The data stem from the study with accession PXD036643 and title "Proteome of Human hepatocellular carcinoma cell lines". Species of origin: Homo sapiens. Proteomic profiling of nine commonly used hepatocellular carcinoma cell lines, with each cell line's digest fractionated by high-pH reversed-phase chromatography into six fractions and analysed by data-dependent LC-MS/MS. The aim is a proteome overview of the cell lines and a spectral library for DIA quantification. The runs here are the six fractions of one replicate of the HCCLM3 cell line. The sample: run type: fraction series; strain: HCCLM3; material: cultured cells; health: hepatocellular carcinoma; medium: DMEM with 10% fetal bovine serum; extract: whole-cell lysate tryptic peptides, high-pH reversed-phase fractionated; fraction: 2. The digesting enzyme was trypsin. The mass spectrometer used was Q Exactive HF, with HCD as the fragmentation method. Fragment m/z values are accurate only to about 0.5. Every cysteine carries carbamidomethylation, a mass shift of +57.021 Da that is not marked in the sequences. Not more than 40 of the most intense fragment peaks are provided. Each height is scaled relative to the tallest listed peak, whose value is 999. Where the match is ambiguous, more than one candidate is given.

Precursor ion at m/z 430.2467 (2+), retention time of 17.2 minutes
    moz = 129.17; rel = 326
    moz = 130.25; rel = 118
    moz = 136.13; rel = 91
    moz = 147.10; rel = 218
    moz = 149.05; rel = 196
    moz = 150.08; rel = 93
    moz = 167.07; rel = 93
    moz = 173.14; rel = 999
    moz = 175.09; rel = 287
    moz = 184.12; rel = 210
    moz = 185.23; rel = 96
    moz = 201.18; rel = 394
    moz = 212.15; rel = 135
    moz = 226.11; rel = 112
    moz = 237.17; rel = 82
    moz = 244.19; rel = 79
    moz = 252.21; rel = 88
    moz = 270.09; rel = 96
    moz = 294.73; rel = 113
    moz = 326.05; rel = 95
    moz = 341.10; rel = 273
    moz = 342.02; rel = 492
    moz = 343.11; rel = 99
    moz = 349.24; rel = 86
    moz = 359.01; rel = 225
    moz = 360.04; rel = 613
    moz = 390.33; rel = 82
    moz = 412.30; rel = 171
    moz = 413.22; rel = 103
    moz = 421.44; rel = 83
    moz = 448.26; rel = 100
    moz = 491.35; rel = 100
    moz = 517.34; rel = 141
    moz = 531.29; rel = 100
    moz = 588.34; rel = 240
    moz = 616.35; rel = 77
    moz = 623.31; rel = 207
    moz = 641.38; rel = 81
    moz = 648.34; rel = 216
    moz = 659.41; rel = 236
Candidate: KETKEPK - 0.75 or another sequence or form - 0.25
Precursor neutral mass: 858.479 Da
Annotated peaks: 147.10 = y(1), 244.19 = y(2), 359.01 = b(3), 616.35 = b(5), 129.17 = y(1)-18, 226.11 = y(2)-18, 341.10 = b(3)-18, 342.02 = b(3)-17, 421.44 = prec-18^2